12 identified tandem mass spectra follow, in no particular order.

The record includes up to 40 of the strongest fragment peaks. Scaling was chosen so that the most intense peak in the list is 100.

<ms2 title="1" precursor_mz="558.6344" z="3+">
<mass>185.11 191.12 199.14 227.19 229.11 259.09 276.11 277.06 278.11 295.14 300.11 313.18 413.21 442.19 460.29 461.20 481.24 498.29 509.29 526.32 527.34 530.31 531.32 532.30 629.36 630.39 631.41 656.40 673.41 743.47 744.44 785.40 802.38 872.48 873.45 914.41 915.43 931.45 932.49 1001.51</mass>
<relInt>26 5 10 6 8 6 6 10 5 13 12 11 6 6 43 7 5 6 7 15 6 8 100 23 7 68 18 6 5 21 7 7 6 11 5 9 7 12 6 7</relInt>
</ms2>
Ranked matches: {"LLNNAFEELVAFQR[Label:13C(6)15N(4)]": "99%"}
Identified fragments: 185.11 is y1, 199.14 is a2, 227.19 is b2, 295.14 is y2-H2O, 313.18 is y2, 442.19 is y3-H2O, 460.29 is y3, 461.20 is y3 M+1, 498.29 is a5, 509.29 is b5-NH3, 526.32 is b5, 527.34 is b5 M+1, 531.32 is y4, 532.30 is y4 M+1, 630.39 is y5, 631.41 is y5 M+1, 656.40 is b6-NH3, 673.41 is b6, 743.47 is y6, 744.44 is y6 M+1, 785.40 is b7-NH3, 802.38 is b7, 872.48 is y7, 873.45 is y7 M+1, 914.41 is b8-NH3, 931.45 is b8, 932.49 is b8 M+1, 1001.51 is y8

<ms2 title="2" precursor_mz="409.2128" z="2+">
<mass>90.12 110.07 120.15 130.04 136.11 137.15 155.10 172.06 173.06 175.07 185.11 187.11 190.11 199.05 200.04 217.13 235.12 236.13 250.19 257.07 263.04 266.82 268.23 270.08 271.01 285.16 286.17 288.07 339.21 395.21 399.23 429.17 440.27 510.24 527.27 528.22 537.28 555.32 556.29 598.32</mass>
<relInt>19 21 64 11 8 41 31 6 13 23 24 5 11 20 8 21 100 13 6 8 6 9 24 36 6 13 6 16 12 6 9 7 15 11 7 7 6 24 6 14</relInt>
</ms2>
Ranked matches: {"DFDTALK[Label:13C(6)15N(2)]": "99%"}
Identified fragments: 120.15 is imm(F), 137.15 is y1-H2O, 155.10 is y1, 235.12 is a2, 250.19 is y2-H2O, 263.04 is b2, 268.23 is y2, 339.21 is y3, 440.27 is y4, 537.28 is y5-H2O, 555.32 is y5, 556.29 is y5 M+1

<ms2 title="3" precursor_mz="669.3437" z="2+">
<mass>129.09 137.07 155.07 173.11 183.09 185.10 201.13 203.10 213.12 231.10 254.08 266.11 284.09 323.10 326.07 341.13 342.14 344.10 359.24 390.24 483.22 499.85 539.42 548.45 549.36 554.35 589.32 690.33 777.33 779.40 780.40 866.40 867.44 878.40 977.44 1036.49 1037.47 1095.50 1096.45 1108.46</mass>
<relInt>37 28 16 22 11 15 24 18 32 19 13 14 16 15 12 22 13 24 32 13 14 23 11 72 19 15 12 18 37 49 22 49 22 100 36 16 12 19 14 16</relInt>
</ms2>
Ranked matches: {"EATGLSPQAAQEK[Label:13C(6)15N(2)]": "99%"}
Identified fragments: 137.07 is y1-H2O, 155.07 is y1, 173.11 is a2, 183.09 is b2-H2O, 201.13 is b2, 266.11 is y2-H2O, 284.09 is b3-H2O or y2, 341.13 is b4-H2O, 359.24 is b4, 390.24 is y7²⁺, 483.22 is y4, 554.35 is y5, 779.40 is y7, 780.40 is y7 M+1, 866.40 is y8, 867.44 is y8 M+1, 1036.49 is y10 or b11-H2O

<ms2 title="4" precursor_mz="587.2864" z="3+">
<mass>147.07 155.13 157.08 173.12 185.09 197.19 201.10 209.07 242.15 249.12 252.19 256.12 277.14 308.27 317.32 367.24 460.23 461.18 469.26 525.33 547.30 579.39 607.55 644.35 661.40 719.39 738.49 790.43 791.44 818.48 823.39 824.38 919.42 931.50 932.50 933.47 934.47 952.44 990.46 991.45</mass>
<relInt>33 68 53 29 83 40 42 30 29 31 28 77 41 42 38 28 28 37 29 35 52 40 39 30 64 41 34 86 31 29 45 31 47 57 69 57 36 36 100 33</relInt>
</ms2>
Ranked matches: {"K[Label:13C(6)15N(2)]MQQHFEFEYQTK[Label:13C(6)15N(2)]": "99%"}
Identified fragments: 155.13 is y1, 256.12 is y2, 367.24 is y3-NH3, 460.23 is b7-H2O²⁺, 469.26 is b7²⁺, 547.30 is y4, 607.55 is b9²⁺, 644.35 is b5-NH3, 661.40 is b5, 823.39 is y6, 824.38 is y6 M+1, 952.44 is y7

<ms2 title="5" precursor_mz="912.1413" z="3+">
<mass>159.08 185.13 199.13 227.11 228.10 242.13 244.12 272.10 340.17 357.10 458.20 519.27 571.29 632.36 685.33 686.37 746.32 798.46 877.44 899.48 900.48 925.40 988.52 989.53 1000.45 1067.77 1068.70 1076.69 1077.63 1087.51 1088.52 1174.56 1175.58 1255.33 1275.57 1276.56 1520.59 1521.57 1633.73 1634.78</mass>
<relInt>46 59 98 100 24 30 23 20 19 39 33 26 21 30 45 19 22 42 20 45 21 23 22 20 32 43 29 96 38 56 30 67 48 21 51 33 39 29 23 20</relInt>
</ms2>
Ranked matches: {"LLLQDPGNHLINMTSSTTLNLSADR[Label:13C(6)15N(4)]": "99%"}
Identified fragments: 185.13 is y1, 199.13 is a2, 227.11 is b2, 340.17 is b3, 458.20 is y4, 571.29 is y5, 685.33 is y6, 686.37 is y6 M+1, 798.46 is y7, 899.48 is y8, 900.48 is y8 M+1, 988.52 is b9, 1000.45 is y9, 1076.69 is y20²⁺, 1087.51 is y10, 1088.52 is y10 M+1, 1174.56 is y11, 1175.58 is y11 M+1, 1275.57 is y12 or b24²⁺, 1520.59 is y14, 1521.57 is y14 M+1, 1633.73 is y15, 1634.78 is y15 M+1

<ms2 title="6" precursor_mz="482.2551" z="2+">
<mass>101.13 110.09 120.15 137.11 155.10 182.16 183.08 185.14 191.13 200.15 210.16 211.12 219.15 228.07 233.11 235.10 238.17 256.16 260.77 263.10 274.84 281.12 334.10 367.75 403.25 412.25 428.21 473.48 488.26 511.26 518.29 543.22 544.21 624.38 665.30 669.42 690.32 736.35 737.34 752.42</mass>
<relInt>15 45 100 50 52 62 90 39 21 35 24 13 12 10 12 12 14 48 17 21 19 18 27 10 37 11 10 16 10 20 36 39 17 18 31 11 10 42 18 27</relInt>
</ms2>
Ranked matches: {"QVAFDFTK[Label:13C(6)15N(2)]": "99%"}
Identified fragments: 101.13 is a1, 120.15 is imm(F), 137.11 is y1-H2O, 155.10 is y1, 200.15 is a2, 210.16 is b2-H2O, 228.07 is b2, 238.17 is y2-H2O, 256.16 is y2, 281.12 is b3-H2O, 403.25 is y3, 428.21 is b4-H2O, 473.48 is parent-H2O²⁺, 518.29 is y4, 543.22 is b5-H2O, 665.30 is y5, 690.32 is b6-H2O, 736.35 is y6, 737.34 is y6 M+1

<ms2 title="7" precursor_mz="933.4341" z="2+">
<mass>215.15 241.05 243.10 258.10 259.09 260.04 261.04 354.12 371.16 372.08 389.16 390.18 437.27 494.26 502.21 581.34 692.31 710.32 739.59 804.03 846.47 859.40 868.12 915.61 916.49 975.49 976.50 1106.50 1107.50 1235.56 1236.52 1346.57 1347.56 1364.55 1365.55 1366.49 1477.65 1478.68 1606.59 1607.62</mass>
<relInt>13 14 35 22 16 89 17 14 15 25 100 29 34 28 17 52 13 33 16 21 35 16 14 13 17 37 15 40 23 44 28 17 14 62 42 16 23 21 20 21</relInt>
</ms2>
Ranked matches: {"MQEIEEMEK[Label:13C(6)15N(2)]ESGPGQK[Label:13C(6)15N(2)]": "99%"}
Identified fragments: 243.10 is b2-NH3, 260.04 is b2, 371.16 is b3-H2O, 372.08 is b3-NH3, 389.16 is b3, 390.18 is b3 M+1, 437.27 is y4, 494.26 is y5, 502.21 is b4, 581.34 is y6, 692.31 is y7-H2O, 710.32 is y7, 739.59 is y13²⁺, 804.03 is y14²⁺, 846.47 is y8, 868.12 is y15²⁺, 975.49 is y9, 976.50 is y9 M+1, 1106.50 is y10, 1107.50 is y10 M+1, 1235.56 is y11, 1236.52 is y11 M+1, 1346.57 is y12-H2O, 1364.55 is y12, 1365.55 is y12 M+1, 1477.65 is y13, 1478.68 is y13 M+1, 1606.59 is y14, 1607.62 is y14 M+1

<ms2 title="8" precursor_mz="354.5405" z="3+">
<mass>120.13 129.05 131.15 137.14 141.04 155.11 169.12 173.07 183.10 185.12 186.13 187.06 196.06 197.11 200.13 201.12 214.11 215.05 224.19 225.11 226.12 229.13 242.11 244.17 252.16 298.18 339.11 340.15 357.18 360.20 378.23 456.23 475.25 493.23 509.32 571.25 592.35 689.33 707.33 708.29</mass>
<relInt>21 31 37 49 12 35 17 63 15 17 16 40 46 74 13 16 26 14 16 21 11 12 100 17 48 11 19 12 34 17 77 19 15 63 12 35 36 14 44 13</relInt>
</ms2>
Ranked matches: {"LQIDVDGR[Label:13C(6)15N(4)]K[Label:13C(6)15N(2)]": "99%"}
Identified fragments: 137.14 is y1-H2O, 155.11 is y1, 214.11 is a2, 224.19 is b2-H2O, 225.11 is b2-NH3, 242.11 is b2, 360.20 is y3-H2O, 378.23 is y3, 475.25 is y8²⁺ or y4-H2O, 493.23 is y4, 592.35 is y5, 689.33 is y6-H2O, 707.33 is y6, 708.29 is y6 M+1

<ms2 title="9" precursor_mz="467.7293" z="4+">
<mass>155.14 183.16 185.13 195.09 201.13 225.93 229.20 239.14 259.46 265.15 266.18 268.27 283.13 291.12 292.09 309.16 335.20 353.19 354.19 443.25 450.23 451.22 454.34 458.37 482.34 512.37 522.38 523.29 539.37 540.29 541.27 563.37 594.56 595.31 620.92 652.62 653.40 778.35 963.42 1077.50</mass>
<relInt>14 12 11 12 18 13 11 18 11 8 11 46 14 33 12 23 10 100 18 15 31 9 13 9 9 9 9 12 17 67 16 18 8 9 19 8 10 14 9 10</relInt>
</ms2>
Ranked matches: {"HTNPIVENGQTHPC[Carbamidomethyl]QK[Label:13C(6)15N(2)]": "99%"}
Identified fragments: 155.14 is y1, 225.93 is b4²⁺, 239.14 is b2, 265.15 is y2-H2O, 266.18 is y2-NH3, 283.13 is y2, 335.20 is b3-H2O, 353.19 is b3, 354.19 is b3 M+1, 443.25 is y3, 450.23 is b4, 451.22 is b4 M+1, 523.29 is y4-NH3, 539.37 is y9²⁺, 540.29 is y4, 541.27 is y4 M+1, 563.37 is b5, 594.56 is y10-H2O²⁺, 653.40 is y11²⁺, 778.35 is y6, 963.42 is y8, 1077.50 is y9

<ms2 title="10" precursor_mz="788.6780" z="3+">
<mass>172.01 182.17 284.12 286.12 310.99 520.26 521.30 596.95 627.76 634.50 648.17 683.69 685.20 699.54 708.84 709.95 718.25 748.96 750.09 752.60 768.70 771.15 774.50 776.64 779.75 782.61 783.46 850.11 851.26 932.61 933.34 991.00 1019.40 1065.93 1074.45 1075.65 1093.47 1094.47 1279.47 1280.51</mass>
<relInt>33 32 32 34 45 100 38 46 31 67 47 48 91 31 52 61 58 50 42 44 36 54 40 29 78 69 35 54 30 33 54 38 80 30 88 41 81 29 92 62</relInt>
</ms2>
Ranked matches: {"QAQGDSTEMHGENETTQPHTR[Label:13C(6)15N(4)]": "99%"}
Identified fragments: 172.01 is a2, 286.12 is y2, 520.26 is y4, 521.30 is y4 M+1, 648.17 is y5, 708.84 is y12²⁺, 774.50 is y13²⁺, 782.61 is parent-H2O³⁺, 933.34 is y16²⁺, 1019.40 is y18²⁺, 1093.47 is y9, 1094.47 is y9 M+1, 1279.47 is y11, 1280.51 is y11 M+1

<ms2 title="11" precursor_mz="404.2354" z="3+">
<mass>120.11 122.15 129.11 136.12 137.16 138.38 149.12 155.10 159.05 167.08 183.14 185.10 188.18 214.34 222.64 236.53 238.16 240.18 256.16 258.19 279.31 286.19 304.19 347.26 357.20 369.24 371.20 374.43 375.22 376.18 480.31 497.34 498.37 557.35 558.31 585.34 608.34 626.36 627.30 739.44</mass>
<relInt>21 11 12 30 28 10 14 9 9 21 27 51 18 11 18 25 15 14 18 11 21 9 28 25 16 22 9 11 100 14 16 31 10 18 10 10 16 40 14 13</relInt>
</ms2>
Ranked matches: {"R[Label:13C(6)15N(4)]HAPIEQLAR[Label:13C(6)15N(4)]": "99%"}
Identified fragments: 167.08 is y1-H2O, 185.10 is y1, 188.18 is b3²⁺, 238.16 is y2-H2O, 256.16 is y2, 286.19 is b2-H2O, 304.19 is b2, 347.26 is a3, 357.20 is b3-H2O, 369.24 is y3, 375.22 is b3, 376.18 is b3 M+1, 480.31 is y4-NH3, 497.34 is y4, 498.37 is y4 M+1, 585.34 is b5, 626.36 is y5, 627.30 is y5 M+1, 739.44 is y6

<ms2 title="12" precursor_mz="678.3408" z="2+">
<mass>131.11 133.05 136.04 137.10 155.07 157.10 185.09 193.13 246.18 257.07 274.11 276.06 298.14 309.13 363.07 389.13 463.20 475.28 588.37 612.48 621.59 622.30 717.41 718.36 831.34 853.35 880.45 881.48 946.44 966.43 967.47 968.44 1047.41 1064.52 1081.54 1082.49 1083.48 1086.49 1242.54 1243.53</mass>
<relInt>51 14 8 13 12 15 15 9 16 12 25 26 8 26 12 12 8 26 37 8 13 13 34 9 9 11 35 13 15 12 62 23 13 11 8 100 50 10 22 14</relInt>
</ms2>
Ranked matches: {"LC[Carbamidomethyl]DSYEIR[Label:13C(6)15N(4)]PGK[Label:13C(6)15N(2)]": "99%"}
Identified fragments: 136.04 is imm(Y), 137.10 is y1-H2O, 155.07 is y1, 246.18 is a2, 257.07 is b2-NH3, 274.11 is b2, 309.13 is y3, 389.13 is b3, 475.28 is y4, 588.37 is y5, 717.41 is y6, 718.36 is y6 M+1, 853.35 is a7, 880.45 is y7, 881.48 is y7 M+1, 967.47 is y8, 968.44 is y8 M+1, 1047.41 is b8, 1064.52 is y9-H2O, 1082.49 is y9, 1083.48 is y9 M+1, 1242.54 is y10, 1243.53 is y10 M+1

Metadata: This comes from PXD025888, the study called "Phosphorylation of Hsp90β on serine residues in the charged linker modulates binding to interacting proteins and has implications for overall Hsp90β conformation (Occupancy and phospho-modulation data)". In terms of species, the sample is from Homo sapiens. Spectra were acquired on Orbitrap Fusion. Fragment masses are of low resolution, good to about 0.5 m/z.